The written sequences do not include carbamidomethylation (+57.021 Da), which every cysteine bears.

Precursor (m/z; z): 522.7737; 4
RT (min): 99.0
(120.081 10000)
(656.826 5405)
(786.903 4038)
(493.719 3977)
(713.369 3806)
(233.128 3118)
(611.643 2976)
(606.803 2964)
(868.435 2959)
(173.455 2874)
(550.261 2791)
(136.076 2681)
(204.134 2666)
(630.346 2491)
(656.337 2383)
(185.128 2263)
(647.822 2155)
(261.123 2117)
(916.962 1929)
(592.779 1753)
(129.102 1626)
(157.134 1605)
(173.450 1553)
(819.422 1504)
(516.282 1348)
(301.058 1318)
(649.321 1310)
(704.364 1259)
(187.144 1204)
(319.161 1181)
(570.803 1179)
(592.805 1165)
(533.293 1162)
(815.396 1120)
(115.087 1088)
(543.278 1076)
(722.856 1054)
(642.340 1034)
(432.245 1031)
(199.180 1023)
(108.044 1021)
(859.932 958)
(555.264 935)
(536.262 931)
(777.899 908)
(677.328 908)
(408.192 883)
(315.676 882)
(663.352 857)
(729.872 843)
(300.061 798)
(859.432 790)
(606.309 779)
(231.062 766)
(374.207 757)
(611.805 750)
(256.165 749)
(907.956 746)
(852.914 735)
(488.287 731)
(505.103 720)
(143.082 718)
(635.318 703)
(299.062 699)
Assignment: unassigned

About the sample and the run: Species in the dataset: Sulfurospirillum multivorans and Sulfurospirillum cavolei NBRC 109482. The sample: material: cells; extract: crude extract, short SDS gel cleanup. The digesting enzyme was trypsin. The instrument was Orbitrap Fusion, and the fragmentation method was HCD.